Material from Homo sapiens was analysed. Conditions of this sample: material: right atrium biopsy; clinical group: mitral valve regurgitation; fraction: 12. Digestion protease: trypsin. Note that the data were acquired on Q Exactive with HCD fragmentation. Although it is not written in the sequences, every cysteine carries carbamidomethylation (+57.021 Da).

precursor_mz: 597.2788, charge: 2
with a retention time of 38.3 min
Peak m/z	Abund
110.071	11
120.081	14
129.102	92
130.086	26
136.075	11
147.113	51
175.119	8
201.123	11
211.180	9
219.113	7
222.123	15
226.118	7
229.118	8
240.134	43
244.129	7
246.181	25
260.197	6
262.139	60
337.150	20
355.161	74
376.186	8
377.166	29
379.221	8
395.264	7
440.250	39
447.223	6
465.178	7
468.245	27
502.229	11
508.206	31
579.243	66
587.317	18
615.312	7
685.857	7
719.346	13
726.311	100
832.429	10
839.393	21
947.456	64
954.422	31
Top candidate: [-17.0265]-QKDIFAMDDK, probability 99%
Modifications: cyclisation to pyroglutamate on the N-terminus | Formula: C52H80N12O18S | Precursor mass error: -0.3 ppm | Matched intensity: 80% | Cleavages seen: 8 of 9 | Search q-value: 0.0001 | Residues the ladder does not order: Q1-K2
Peak labels: y6 = 726.311, y1-H2O = 129.102, b3 = 355.161, y5 = 579.243, y2 = 262.139, y1 = 147.113, b2 = 240.134, a4 = 440.250, y8 = 954.422, y4 = 508.206, y3 = 377.166, b4 = 468.245, y1-NH3 = 130.086, y7 = 839.393, b3-H2O = 337.150, a5 = 587.317, b2-H2O = 222.123, imm. F = 120.081, DI-CO internal = 201.123, DIF internal = 376.186, DI internal = 229.118, FA internal = 219.113, b5 = 615.312, y2-H2O = 244.129, FAMD internal = 465.178, DIFA internal = 447.223